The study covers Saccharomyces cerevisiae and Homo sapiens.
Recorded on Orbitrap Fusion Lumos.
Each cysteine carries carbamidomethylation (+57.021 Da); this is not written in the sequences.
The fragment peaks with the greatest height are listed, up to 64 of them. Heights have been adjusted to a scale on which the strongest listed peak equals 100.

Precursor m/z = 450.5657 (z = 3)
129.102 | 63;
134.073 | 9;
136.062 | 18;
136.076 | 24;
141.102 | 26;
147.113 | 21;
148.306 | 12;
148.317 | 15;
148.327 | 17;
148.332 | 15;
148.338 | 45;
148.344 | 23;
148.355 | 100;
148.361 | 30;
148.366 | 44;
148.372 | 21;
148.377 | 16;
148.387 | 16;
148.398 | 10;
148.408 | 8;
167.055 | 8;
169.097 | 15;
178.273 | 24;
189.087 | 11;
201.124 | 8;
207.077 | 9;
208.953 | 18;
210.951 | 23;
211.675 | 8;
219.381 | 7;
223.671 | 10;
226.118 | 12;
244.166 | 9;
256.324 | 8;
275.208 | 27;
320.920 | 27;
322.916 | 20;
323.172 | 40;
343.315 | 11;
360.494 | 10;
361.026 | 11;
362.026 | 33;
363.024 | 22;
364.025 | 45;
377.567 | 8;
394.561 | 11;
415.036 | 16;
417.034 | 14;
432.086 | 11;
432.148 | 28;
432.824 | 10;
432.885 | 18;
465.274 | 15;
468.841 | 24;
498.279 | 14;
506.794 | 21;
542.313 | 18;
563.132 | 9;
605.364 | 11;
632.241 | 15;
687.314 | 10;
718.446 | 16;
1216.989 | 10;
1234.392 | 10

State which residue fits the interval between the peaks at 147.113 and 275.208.
The residue mass of lysine (K) is 128.095, which matches the gap of 128.095.

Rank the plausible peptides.
PAAT[Phospho]PNLSKDKK
Reliability: high, 99%
Alternatives: none close

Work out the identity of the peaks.
129.102 y1-H2O | 323.172 b4-H3PO4 | 275.208 y2 | 141.102 a2 | 147.113 y1 | 506.794 y9-H3PO4^2 | 542.313 y10-H3PO4^2 | 718.446 y6 | 465.274 y8^2 | 169.097 b2 | 632.241 b6 | 605.364 y5